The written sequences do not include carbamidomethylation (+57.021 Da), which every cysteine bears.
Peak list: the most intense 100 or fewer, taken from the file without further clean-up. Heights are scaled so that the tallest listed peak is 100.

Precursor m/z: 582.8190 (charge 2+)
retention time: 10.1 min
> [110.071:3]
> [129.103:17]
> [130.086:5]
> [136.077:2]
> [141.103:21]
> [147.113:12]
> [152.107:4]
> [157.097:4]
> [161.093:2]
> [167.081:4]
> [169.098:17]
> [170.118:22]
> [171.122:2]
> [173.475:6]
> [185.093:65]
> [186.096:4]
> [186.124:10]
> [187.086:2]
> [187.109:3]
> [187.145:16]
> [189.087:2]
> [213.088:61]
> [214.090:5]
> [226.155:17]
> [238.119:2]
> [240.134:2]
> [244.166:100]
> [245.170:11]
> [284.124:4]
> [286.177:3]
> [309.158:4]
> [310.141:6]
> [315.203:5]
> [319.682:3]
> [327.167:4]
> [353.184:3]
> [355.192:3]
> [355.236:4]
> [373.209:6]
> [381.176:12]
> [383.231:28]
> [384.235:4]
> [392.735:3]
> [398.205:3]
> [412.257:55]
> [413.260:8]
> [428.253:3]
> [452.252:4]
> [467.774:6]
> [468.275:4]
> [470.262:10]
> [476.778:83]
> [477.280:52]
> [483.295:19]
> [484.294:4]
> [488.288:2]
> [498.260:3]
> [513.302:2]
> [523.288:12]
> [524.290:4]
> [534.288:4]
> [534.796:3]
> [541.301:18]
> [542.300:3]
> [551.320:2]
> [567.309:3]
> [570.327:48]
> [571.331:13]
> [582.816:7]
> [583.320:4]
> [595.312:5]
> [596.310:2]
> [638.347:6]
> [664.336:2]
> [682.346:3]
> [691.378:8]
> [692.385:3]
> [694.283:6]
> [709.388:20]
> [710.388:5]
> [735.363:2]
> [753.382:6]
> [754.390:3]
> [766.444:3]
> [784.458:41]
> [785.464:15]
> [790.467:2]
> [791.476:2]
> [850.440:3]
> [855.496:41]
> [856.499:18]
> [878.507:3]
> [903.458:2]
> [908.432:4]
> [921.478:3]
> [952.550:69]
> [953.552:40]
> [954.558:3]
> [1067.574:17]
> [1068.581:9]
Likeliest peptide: PDPAK[hydroxyisobutyryl]SAPAPK
Estimated probability: 0.90
Not ruled out: none
PTMs: hydroxyisobutyrylation on K5
Elemental formula: C52H85N13O17
Explained intensity: 84%
Cleavages seen: 10 of 10
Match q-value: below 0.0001
Order not shown by the fragments: none
Marked peaks: {"129.103": "y1-H2O", "130.086": "y1-NH3", "141.103": "internal PA-CO", "147.113": "y1", "169.098": "internal PA", "185.093": "a2", "186.096": "a2 isotope", "213.088": "b2", "214.090": "b2 isotope", "226.155": "y2-H2O", "240.134": "internal APA", "244.166": "y2", "245.170": "y2 isotope", "284.124": "internal DPA", "286.177": "internal AK[hydroxyisobutyryl]", "310.141": "b3", "315.203": "y3", "327.167": "internal SAPA", "353.184": "a4", "373.209": "internal AK[hydroxyisobutyryl]S", "381.176": "b4", "383.231": "internal PAK[hydroxyisobutyryl]", "384.235": "internal PAK[hydroxyisobutyryl] isotope", "392.735": "y7²⁺", "412.257": "y4", "413.260": "y4 isotope", "428.253": "y8²⁺", "467.774": "y9-H2O²⁺", "468.275": "y9-H2O²⁺ isotope", "470.262": "internal PAK[hydroxyisobutyryl]S", "476.778": "y9²⁺", "477.280": "y9²⁺ isotope", "483.295": "y5", "484.294": "y5 isotope", "498.260": "internal DPAK[hydroxyisobutyryl]", "534.288": "y10²⁺", "541.301": "internal PAK[hydroxyisobutyryl]SA", "542.300": "internal PAK[hydroxyisobutyryl]SA isotope", "570.327": "y6", "571.331": "y6 isotope", "582.816": "p²⁺", "583.320": "p²⁺ isotope", "595.312": "b5", "596.310": "b5 isotope", "664.336": "b6-H2O", "682.346": "b6", "735.363": "b7-H2O", "753.382": "b7", "754.390": "b7 isotope", "766.444": "y7-H2O", "784.458": "y7", "785.464": "y7 isotope", "850.440": "b8", "855.496": "y8", "856.499": "y8 isotope", "903.458": "b9-H2O", "921.478": "b9", "952.550": "y9", "953.552": "y9 isotope", "954.558": "y9 2nd isotope", "1067.574": "y10", "1068.581": "y10 isotope"}

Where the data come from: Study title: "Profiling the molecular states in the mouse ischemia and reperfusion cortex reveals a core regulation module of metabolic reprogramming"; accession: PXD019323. This sample is of Mus musculus origin. The protein sample was treated with trypsin for digestion. Data were collected with HCD fragmentation on Q Exactive Plus.